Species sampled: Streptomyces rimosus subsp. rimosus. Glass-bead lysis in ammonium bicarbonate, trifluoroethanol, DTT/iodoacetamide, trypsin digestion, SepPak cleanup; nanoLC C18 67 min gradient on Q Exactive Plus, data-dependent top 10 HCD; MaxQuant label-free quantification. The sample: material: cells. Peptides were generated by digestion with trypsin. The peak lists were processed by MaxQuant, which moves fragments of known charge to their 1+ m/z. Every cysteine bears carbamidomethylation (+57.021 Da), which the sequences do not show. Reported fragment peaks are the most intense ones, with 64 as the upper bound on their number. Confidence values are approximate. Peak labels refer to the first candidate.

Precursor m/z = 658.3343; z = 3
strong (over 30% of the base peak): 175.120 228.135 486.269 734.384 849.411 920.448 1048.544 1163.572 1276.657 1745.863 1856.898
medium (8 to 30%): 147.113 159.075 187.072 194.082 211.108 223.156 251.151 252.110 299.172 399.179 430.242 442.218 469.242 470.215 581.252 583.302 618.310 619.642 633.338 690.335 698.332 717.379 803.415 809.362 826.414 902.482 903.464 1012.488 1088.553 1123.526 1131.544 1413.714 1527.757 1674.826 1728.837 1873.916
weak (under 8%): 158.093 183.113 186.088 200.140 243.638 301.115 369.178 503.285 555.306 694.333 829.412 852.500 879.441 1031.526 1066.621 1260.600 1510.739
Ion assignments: y1 +R at 175.120 | y4 +PVD at 486.269 | y4 2+ at 243.638 | y5 +F at 633.338 | y6 +T at 734.384 | y7 +D at 849.411 | y8 +A at 920.448 | y9 +K at 1048.544 | y10 +D at 1163.572 | y11 +L at 1276.657 | y12 +H at 1413.714 | y13 +N at 1527.757 | y14 +F at 1674.826 | y15 +A at 1745.863 | y16 +Q at 1873.916 | b2 +VQ at 228.135 | b3 +A at 299.172 | y1-NH3 at 158.093 | y4-NH3 at 469.242 | y9-NH3 at 1031.526 | y13-NH3 at 1510.739 | y14-NH3 2+ at 829.412 | y15-NH3 at 1728.837 | y16-NH3 at 1856.898 | b2-NH3 at 211.108 | a2 at 200.140 | internal-AD-CO at 159.075 | internal-AD at 187.072 | internal-HL-CO at 223.156 | internal-HL at 251.151 | internal-NH at 252.110 | internal-FNH at 399.179 | internal-AFNH at 470.215
Likeliest peptide: VQAFNHLDKADTFPVDR, probability 99%
Modified residues: none; Calculated monoisotopic mass: 1971.9803 Da; Mass error: +0.4 ppm; Backbone bonds with an ion: 14 of 16; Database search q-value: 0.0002; From protein: Cysteine protease YraA (yraA1, A0ABY3YVX8)